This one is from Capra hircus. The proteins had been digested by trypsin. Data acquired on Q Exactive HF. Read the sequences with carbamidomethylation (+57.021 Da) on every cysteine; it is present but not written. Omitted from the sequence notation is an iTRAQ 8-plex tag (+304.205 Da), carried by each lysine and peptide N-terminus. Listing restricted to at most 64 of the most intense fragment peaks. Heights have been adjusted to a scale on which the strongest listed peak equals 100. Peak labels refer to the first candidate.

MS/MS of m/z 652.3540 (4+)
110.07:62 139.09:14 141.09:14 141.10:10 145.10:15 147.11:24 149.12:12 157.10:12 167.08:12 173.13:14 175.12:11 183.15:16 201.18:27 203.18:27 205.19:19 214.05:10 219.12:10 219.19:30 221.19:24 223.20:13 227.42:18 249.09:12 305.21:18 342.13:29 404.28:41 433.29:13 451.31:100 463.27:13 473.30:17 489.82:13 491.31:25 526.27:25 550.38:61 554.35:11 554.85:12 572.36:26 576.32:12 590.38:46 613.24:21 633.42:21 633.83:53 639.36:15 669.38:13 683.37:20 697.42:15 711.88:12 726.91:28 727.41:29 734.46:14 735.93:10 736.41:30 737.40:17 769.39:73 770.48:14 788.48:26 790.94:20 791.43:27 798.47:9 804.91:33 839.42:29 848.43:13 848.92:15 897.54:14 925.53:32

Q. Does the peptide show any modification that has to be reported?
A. Yes, oxidation on M17.

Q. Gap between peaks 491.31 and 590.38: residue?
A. They sit 99.07 apart, and that matches valine (V) (residue mass 99.07).

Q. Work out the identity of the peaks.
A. [(451.31, "y1"), (550.38, "y2"), (697.42, "y3"), (798.47, "y4"), (404.28, "b1"), (491.31, "b2"), (590.38, "b3"), (788.48, "b5"), (925.53, "b6"), (463.27, "b6^2"), (576.32, "b8^2"), (633.83, "b9^2"), (683.37, "b10^2"), (711.88, "b11^2"), (769.39, "b12^2"), (804.91, "b13^2"), (848.43, "b14^2"), (633.42, "y3-CH4SO"), (473.30, "b2-H2O"), (572.36, "b3-H2O"), (770.48, "b5-H2O"), (839.42, "b14-H2O^2"), (897.54, "a6"), (157.10, "internal VG"), (249.09, "internal TM[Oxidation]"), (342.13, "internal PED"), (613.24, "internal PEDVGD"), (110.07, "imm. H"), (305.21, "intact tag"), (848.92, "b14^2 13C")]

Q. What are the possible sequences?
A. VSVPTHPEDVGDASLTM[Oxidation]VK (0.99)

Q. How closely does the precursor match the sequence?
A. Calculated m/z 652.3543 implies an error of -0.5 ppm.

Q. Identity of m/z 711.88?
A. What appears at m/z 711.88 is b11^2, namely the first 11 residues (VSVPTHPEDVG), charge 2+.

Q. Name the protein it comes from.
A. Versican core protein (VCAN, A0A452G645), residues 102 to 120 (other genes whose proteins hold it: 1).